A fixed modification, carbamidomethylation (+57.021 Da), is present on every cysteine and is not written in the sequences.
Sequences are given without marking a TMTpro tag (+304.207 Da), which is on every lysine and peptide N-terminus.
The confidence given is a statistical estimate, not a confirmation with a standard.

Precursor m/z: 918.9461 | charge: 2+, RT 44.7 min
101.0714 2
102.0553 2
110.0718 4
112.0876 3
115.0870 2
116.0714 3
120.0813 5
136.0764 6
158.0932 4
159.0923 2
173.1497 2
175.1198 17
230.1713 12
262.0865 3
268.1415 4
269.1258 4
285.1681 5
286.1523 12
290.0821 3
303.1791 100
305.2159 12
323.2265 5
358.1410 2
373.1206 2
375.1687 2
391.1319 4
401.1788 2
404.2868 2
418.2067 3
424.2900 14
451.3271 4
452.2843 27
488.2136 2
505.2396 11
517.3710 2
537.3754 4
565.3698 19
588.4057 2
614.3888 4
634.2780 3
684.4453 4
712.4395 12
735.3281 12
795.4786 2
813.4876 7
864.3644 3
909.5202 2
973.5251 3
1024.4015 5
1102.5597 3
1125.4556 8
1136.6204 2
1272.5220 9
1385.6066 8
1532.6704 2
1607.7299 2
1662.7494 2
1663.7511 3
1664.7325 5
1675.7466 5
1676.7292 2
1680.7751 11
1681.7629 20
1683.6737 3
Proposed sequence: FLFTCETESDQR [0.99]
Calculated monoisotopic mass: 1835.8685 Da
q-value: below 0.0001
From protein: ArfGAP with dual PH domains 1 (Adap1, E9PY16)
Organism: Mus musculus
Residues the ladder does not order: none
Annotated peaks:
303.18: y2
452.28: b1
565.37: b2
175.12: y1
424.29: a1
286.15: y2-NH3
712.44: b3
735.33: y6
305.22: whole tag
505.24: y4
1272.52: y10
1385.61: y11
1125.46: y9
813.49: b4
285.17: y2-H2O
120.08: Imm-F
1024.40: y8
684.45: a3
391.13: internal TCE
158.09: y1-NH3
537.38: a2
1102.56: b6
973.53: b5
262.09: internal TC
418.21: y3
112.09: Imm-R-NH3
634.28: y5
290.08: internal CE
795.48: b4-H2O
373.12: internal TCE-H2O
401.18: y3-NH3
101.07: Imm-Q
102.06: Imm-E
488.21: y4-NH3

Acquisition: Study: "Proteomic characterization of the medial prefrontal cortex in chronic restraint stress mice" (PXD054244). Organism of origin: Mus musculus. The peptides come from proteins digested with trypsin. Data acquired on Orbitrap Fusion Lumos.